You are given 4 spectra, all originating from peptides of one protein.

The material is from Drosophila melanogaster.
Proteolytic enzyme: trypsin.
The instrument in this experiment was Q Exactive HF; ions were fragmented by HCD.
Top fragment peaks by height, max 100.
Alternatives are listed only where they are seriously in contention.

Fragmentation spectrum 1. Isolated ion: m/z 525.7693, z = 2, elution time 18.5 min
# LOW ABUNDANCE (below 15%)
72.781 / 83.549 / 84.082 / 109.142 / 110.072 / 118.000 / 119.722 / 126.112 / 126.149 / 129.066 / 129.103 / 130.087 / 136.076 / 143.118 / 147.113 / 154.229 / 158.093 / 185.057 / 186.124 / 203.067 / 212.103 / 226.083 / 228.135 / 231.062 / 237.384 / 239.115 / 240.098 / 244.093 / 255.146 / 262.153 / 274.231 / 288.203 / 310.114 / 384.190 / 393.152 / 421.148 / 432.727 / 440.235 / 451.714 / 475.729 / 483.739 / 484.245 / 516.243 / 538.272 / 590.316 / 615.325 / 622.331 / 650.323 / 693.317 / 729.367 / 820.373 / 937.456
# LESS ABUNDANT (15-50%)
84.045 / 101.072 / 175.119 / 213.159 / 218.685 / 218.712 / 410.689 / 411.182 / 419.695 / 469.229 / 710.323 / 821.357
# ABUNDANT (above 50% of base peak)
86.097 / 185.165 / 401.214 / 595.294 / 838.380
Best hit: LVQDGHPER (prob. 0.99)
Explained peaks: 84.045 = immonium E-H2O; 86.097 = immonium L/I; 101.072 = immonium Q; 110.072 = immonium H; 158.093 = y1-NH3; 175.119 = y1; 185.165 = a2; 213.159 = b2; 228.135 = internal VQ; 244.093 = internal QD; 310.114 = internal DGH; 384.190 = y3-NH3; 401.214 = y3; 410.689 = y7-H2O++; 411.182 = y7-NH3++; 419.695 = y7++; 469.229 = y8++; 538.272 = y4; 595.294 = y5; 622.331 = a6; 650.323 = b6; 710.323 = y6; 729.367 = b7-H2O; 820.373 = y7-H2O; 821.357 = y7-NH3; 838.380 = y7; 937.456 = y8

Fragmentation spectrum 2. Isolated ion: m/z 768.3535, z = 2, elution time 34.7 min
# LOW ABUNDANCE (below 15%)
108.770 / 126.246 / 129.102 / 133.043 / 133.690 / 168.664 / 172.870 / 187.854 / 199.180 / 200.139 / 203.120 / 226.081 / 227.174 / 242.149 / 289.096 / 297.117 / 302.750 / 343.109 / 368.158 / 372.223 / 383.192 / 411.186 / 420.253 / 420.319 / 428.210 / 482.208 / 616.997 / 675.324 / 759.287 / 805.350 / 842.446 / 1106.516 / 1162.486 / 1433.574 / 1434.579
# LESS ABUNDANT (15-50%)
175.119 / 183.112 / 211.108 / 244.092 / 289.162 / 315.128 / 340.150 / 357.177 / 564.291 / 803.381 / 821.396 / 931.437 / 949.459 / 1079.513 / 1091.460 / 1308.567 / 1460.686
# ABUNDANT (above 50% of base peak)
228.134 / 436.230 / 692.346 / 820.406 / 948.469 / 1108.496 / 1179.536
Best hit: LNEAC[Carbamidomethyl]QQQQFNR (prob. 0.99)
Explained peaks: 133.043 = immonium C(cam); 175.119 = y1; 200.139 = a2; 211.108 = b2-NH3; 226.081 = internal NE-H2O; 228.134 = b2; 244.092 = internal NE; 289.096 = internal C[Carbamidomethyl]Q; 289.162 = y2; 297.117 = internal NEA-H2O; 315.128 = internal NEA; 340.150 = b3-NH3; 357.177 = b3; 411.186 = b4-NH3; 428.210 = b4; 436.230 = y3; 564.291 = y4; 675.324 = y5-NH3; 692.346 = y5; 803.381 = y6-NH3; 820.406 = y6; 931.437 = y7-NH3; 948.469 = y7; 1091.460 = y8-NH3; 1108.496 = y8; 1179.536 = y9; 1308.567 = y10

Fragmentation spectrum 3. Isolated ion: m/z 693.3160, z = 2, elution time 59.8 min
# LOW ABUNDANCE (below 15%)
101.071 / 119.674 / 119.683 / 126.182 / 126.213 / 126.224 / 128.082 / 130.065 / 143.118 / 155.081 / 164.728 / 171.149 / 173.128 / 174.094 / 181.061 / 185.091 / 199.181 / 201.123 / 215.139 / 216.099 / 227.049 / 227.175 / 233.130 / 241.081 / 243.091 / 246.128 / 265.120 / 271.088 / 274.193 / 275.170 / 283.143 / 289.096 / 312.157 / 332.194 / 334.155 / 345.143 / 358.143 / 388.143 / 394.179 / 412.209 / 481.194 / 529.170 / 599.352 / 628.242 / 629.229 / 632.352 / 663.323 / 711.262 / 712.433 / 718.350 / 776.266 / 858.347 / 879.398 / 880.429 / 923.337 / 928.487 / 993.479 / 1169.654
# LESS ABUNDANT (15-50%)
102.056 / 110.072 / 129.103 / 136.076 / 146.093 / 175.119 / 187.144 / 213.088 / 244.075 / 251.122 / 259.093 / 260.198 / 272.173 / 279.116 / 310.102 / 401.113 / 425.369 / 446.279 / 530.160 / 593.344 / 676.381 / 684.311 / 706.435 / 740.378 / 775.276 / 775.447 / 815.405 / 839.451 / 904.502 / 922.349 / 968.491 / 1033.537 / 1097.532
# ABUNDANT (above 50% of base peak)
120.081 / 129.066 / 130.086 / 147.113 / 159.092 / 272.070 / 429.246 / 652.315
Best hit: QC[Carbamidomethyl]EEVM[Oxidation]FWIK (prob. 0.99)
Explained peaks: 101.071 = a1; 102.056 = immonium E; 120.081 = immonium F; 129.103 = y1-H2O; 130.086 = y1-NH3; 147.113 = y1; 159.092 = immonium W; 241.081 = internal EE-H2O; 259.093 = internal EE; 260.198 = y2; 271.088 = b2-H2O; 272.070 = b2-NH3; 289.096 = b2; 334.155 = internal FW; 394.179 = internal VM[Oxidation]F; 401.113 = b3-NH3; 429.246 = y3-NH3; 446.279 = y3; 481.194 = internal M[Oxidation]FW; 529.170 = b4-H2O; 530.160 = b4-NH3; 593.344 = y4; 628.242 = b5-H2O; 629.229 = b5-NH3; 676.381 = y5-CH4SO; 684.311 = parent-H2O++; 740.378 = y5; 775.276 = b6-H2O; 775.447 = y6-CH4SO; 776.266 = b6-NH3; 839.451 = y6; 922.349 = b7-H2O; 923.337 = b7-NH3; 968.491 = y7; 1033.537 = y8-CH4SO; 1097.532 = y8

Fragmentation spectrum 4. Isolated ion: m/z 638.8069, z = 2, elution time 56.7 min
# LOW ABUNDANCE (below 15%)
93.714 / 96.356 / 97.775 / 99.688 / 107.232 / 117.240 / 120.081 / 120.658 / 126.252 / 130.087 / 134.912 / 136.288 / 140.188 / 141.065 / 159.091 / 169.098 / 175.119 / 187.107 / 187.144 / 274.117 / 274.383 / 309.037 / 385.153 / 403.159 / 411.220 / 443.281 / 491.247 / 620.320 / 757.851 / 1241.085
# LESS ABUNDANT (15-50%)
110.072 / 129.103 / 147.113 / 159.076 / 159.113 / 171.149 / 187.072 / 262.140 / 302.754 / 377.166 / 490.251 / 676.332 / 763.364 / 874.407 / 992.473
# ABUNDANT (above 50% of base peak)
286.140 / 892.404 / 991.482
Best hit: ADVVESWIDDK (prob. 0.99)
Explained peaks: 129.103 = y1-H2O; 130.087 = y1-NH3; 147.113 = y1; 159.076 = a2; 159.091 = immonium W; 187.072 = b2; 262.140 = y2; 274.117 = internal SW; 286.140 = b3; 377.166 = y3; 385.153 = internal ESW-H2O; 403.159 = internal ESW; 490.251 = y4; 676.332 = y5; 763.364 = y6; 892.404 = y7; 991.482 = y8

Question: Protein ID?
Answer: Spectrin alpha chain (alpha-Spec, P13395).